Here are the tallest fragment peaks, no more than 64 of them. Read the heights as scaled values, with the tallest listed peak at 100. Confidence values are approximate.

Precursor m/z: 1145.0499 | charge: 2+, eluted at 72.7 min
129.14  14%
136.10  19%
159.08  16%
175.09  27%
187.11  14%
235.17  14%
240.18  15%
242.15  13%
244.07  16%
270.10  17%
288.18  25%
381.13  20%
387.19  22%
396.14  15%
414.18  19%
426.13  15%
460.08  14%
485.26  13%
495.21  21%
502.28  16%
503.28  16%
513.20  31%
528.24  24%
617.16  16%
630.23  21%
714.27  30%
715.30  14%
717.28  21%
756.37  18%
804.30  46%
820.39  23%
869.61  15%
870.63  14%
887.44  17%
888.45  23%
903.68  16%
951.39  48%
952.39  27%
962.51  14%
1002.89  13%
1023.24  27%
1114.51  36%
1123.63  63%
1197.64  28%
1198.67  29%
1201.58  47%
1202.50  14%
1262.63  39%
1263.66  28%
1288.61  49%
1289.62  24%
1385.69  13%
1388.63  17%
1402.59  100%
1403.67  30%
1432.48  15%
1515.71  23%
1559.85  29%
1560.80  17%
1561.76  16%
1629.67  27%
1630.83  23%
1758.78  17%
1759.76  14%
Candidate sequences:
1. SSLSGVENLNSSYFSSQDVLR, 99%
Theoretical neutral mass: 2288.0921 Da; Precursor mass error: -3.0 ppm; Bond coverage: 13 of 20; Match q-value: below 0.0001; Protein's organism: Mus musculus; Neutral mass: 2288.085 Da; Stretches of unproven order: S1-V6, V19-R21
Peak identities: 136.10: Y immonium, 175.09: b2 or y1, 270.10: b3-H2O, 288.18: y2 or b3, 387.19: y3, 414.18: b5-H2O, 485.26: y4-NH3, 502.28: y4, 503.28: a6, 513.20: b6-H2O, 630.23: y5, 717.28: y6, 756.37: b8-H2O, 804.30: y7, 887.44: b9, 951.39: y8, 952.39: y8 13C, 1114.51: y9, 1201.58: y10, 1202.50: y10 13C, 1288.61: y11, 1289.62: y11 13C, 1385.69: y12-NH3, 1402.59: y12, 1403.67: y12 13C, 1515.71: y13, 1629.67: y14, 1630.83: y14 13C, 1758.78: y15, 1759.76: y15 13C

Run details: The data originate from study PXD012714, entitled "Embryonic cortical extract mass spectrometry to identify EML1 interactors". Sample: Mus musculus. Protease used: trypsin. The peptide ions were fragmented by HCD; the mass spectrometer was Orbitrap Fusion. The fragment scans are low resolution (about ±0.5 m/z).